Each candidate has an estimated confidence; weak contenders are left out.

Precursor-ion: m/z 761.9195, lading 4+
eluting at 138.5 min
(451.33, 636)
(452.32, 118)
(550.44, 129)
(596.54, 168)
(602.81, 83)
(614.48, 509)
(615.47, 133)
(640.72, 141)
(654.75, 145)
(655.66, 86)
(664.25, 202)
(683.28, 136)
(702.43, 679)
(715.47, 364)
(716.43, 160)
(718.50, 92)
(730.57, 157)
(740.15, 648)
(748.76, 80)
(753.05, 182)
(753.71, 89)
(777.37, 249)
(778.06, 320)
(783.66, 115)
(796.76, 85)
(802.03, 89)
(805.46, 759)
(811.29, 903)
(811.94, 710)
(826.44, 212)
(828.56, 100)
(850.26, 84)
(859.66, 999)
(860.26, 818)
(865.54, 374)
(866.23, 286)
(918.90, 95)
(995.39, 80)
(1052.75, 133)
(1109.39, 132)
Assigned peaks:
- 451.33: y1
- 614.48: y2
- 715.47: y3
- 828.56: y4
- 805.46: y12^2
- 718.50: b9^2
- 602.81: b12^3
- 995.39: b14^2
- 664.25: b14^3
- 683.28: b15^3
- 1052.75: b16^2
- 702.43: b16^3
- 1109.39: b17^2
- 811.29: b19^3
- 865.54: b20^3
- 596.54: b7^2 or y2-H2O
- 740.15: b17^3 or y17^3
- 452.32: y1 iso1
- 615.47: y2 iso1
- 716.43: y3 iso1
First choice: [TMTpro]-HQEQHNIPFPC[Carbamidomethyl]LLAGGLLTYK[TMTpro]
P(correct): 99%
Elemental formula: C127[13C]14H220N32[15N]4O36S
Mass error: -2.4 ppm
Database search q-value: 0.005
Order taken from the database: H1-F9, P10-L12, L13-A14

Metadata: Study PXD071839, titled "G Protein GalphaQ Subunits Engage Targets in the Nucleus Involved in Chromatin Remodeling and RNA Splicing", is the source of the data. This one is from Homo sapiens. The sample: strain: HEK293A; material: cells; extract: streptavidin pulldown of biotinylated proteins; multiplexed conditions: Galphaq(Q209L)-TurboID, Galphaq(wild type)-TurboID, TurboID-CaaX control. Protease for the digest: trypsin. Which instrument and fragmentation? Orbitrap Fusion and CID. The fragment scans are low resolution (about ±0.5 m/z).